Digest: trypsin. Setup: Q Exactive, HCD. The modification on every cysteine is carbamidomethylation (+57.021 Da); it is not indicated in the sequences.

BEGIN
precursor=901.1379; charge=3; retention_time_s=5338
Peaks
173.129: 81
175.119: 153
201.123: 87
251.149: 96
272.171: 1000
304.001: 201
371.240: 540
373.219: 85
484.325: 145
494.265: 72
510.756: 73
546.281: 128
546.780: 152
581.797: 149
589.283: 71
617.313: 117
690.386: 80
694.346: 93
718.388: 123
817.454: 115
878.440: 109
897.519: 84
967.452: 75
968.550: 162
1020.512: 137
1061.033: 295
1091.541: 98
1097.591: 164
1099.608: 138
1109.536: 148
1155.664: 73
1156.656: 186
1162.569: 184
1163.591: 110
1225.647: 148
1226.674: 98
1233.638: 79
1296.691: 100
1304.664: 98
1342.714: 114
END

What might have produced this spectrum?
LHLQEEGAAAAAAATAQEAEANVLVPR, 99%

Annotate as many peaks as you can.
175.12: y1 | 272.17: y2 | 371.24: y3 | 484.33: y4 | 897.52: y8 | 968.55: y9 | 1097.59: y10 | 1225.65: y11 | 1296.69: y12 | 251.15: b2 | 878.44: b8 | 1020.51: b10 | 510.76: b10++ | 1091.54: b11 | 546.28: b11++ | 1162.57: b12 | 581.80: b12++ | 1233.64: b13 | 617.31: b13++ | 1304.66: b14 | 967.45: b20++ | 1109.54: b23++ | 694.35: b15-H2O++ | 546.78: b11++ isotope